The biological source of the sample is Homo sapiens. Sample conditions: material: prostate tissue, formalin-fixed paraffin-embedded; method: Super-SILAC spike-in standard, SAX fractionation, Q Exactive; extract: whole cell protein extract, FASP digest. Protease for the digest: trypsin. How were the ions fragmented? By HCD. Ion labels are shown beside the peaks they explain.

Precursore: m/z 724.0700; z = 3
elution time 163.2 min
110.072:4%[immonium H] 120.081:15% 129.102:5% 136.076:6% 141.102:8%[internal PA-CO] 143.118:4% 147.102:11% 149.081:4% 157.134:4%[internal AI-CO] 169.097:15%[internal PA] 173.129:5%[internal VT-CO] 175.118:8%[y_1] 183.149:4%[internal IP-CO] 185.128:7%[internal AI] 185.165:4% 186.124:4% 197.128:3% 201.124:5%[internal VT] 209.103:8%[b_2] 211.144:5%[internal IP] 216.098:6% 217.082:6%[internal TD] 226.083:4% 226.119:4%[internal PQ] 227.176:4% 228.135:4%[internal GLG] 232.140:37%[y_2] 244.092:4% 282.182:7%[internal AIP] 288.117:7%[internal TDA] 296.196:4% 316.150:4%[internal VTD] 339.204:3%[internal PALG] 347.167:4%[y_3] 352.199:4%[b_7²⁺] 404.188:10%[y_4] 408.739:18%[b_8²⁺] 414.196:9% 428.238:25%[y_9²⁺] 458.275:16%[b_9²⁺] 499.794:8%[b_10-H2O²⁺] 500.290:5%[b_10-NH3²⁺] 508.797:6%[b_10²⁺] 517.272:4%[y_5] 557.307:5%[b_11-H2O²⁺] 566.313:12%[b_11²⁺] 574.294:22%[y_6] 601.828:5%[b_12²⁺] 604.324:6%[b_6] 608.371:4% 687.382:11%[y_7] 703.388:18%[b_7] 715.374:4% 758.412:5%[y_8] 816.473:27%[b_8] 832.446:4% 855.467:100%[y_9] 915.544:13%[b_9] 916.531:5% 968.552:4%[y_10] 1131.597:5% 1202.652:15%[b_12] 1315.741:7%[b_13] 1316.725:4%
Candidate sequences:
#1 AHPQGLVLVTDAIPALGLGN[+0.9840]GR, confident, 99%
Modifications: deamidation on N20 | Formula: C96H160N28O29 | Monoisotopic mass: 2169.1906 Da | Cleavages seen: 17 of 21 | Protein: N-acetylglucosamine-6-phosphate deacetylase (AMDHD2, Q9Y303) | Organism: Homo sapiens | Measured neutral mass: 2169.188 Da